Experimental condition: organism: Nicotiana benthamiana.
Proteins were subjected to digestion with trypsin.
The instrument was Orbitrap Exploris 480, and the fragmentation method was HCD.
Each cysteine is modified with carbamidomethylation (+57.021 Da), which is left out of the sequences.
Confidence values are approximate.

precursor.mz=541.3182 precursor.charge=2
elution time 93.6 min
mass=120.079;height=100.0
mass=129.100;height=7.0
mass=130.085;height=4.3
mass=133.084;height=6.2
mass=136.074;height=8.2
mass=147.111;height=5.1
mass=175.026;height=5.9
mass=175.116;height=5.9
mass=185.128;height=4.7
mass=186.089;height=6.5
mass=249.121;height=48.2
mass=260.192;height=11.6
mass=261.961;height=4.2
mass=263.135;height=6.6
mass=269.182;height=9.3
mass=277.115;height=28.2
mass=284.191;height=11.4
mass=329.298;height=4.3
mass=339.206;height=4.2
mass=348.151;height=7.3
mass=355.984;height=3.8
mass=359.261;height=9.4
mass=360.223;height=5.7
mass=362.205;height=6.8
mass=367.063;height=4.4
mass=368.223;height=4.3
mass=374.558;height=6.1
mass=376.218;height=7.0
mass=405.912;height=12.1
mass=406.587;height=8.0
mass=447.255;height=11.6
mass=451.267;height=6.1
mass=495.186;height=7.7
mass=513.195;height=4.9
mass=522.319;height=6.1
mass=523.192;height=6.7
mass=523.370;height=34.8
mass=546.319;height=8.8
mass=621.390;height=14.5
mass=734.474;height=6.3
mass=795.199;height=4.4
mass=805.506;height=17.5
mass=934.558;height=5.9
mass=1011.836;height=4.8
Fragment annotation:
m/z 147.111: y1 +K
m/z 260.192: y2 +L
m/z 359.261: y3 +V
m/z 522.319: y4 +Y
m/z 621.390: y5 +V
m/z 734.474: y6 +I
m/z 805.506: y7 +A
m/z 934.558: y8 +E
m/z 277.115: b2 +FE
m/z 348.151: b3 +A
m/z 129.100: y1-H2O
m/z 130.085: y1-NH3
m/z 249.121: a2
m/z 185.128: internal AI
m/z 263.135: internal VY
m/z 284.191: internal AIV
m/z 362.205: internal VYV
m/z 376.218: internal IVY
m/z 447.255: internal AIVY
m/z 120.079: imm(F)
m/z 136.074: imm(Y)
Peptide candidates:
* FEAIVYVLK (0.50)
* FEALVYVLK (0.50)
Measured neutral mass: 1080.622 Da